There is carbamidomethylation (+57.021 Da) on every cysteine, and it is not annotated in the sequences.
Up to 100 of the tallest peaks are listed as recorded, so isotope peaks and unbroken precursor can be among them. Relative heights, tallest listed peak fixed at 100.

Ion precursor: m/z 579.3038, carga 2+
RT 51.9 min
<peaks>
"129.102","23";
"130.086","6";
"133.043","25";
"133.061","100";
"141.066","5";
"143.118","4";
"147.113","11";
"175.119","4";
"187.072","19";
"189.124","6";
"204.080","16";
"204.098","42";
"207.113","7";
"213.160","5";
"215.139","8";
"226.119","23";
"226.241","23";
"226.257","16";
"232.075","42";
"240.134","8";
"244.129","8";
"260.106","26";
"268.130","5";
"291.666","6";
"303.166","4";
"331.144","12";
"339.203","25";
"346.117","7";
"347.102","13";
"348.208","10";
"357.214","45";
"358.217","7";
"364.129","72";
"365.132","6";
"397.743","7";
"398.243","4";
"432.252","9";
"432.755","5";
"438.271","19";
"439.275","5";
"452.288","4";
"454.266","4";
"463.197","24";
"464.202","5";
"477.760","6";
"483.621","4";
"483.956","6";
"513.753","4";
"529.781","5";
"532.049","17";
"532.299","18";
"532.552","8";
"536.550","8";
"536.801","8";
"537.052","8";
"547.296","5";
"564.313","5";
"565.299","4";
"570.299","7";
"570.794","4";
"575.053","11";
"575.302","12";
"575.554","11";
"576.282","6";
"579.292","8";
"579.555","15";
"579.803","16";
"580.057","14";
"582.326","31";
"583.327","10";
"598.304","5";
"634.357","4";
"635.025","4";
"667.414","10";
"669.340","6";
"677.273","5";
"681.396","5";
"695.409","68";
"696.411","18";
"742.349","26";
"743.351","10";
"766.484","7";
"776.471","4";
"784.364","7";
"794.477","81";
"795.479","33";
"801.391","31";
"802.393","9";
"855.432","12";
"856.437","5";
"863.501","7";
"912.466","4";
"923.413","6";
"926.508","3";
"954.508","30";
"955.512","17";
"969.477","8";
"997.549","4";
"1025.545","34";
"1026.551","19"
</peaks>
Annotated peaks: 133.061: y1 +N; 204.098: y2 +A; 364.129: y3 +C; 463.197: y4 +V; 576.282: y5 +I; 801.391: y7 +PQ; 244.129: b2 +KD; 357.214: b3 +L; 454.266: b4 +P; 582.326: b5 +Q; 291.666: b5²⁺; 695.409: b6 +I; 348.208: b6²⁺; 794.477: b7 +V; 397.743: b7²⁺; 954.508: b8 +C; 477.760: b8²⁺; 1025.545: b9 +A; 187.072: y2-NH3; 346.117: y3-H2O; 347.102: y3-NH3; 784.364: y7-NH3; 226.119: b2-H2O; 339.203: b3-H2O; 564.313: b5-H2O; 565.299: b5-NH3; 776.471: b7-H2O; 667.414: a6; 766.484: a7; 926.508: a8; 997.549: a9; 570.299: prec-H2O²⁺; 570.794: prec-NH3²⁺; 204.080: int. CA-CO; 213.160: int. IV; 232.075: int. CA; 260.106: int. VC; 331.144: int. VCA; 438.271: int. PQIV; 452.288: int. LPQI; 598.304: int. PQIVC; 669.340: int. PQIVCA; 133.043: imm C(cam); 358.217: b3 M+1; 365.132: y3 M+1; 398.243: b7²⁺ M+1; 439.275: int. PQIV M+1; 464.202: y4 M+1; 583.327: b5 M+1; 696.411: b6 M+1; 795.479: b7 M+1; 802.393: y7 M+1; 955.512: b8 M+1; 1026.551: b9 M+1
Peptide candidates:
* KDLPQIVCAN 99%
Modified residues: only the fixed ones
Molecular formula: C49H84N14O16S
Calculated monoisotopic mass: 1156.5910 Da
Error: +1.7 ppm
Explained intensity: 71%
Cleavages seen: 8 of 9
Peptide ends: one end was not made by the enzyme

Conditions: The sample originates from Arabidopsis thaliana. The sample: strain: Col-0; genotype: wild type; material: shoot; treatment: abscisic acid (ABA); dose: 50 µM; time: 90 min; extract: phosphopeptide enrichment (HAMMOC). Digest: trypsin. For these measurements the instrument was Q Exactive and fragmentation was done by HCD.